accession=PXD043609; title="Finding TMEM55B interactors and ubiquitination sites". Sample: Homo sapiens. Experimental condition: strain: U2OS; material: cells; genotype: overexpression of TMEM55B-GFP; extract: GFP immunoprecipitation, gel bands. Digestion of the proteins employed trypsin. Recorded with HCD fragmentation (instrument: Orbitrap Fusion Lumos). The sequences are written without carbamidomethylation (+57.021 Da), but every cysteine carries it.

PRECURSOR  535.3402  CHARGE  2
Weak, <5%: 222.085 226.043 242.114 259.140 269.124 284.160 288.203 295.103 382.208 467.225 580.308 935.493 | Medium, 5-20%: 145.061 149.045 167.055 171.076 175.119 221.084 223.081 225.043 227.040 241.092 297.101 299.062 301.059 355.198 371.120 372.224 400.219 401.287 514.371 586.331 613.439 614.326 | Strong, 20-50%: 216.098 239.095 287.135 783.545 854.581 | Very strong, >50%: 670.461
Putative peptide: SGPLVKSLLR (highly likely, 90%)
PTMs: none | Chemical formula: C48H88N14O13 | Monoisotopic mass: 1068.6655 Da | Precursor mass error: +0.3 ppm | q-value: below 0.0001 | Protein match: Zinc finger and BTB domain-containing protein 21 (ZBTB21, Q9ULJ3) | Neutral mass: 1068.666 Da
Fragment annotation: [(145.061, "b2"), (175.119, "y1"), (242.114, "b3"), (288.203, "y2"), (355.198, "b4"), (401.287, "y3")]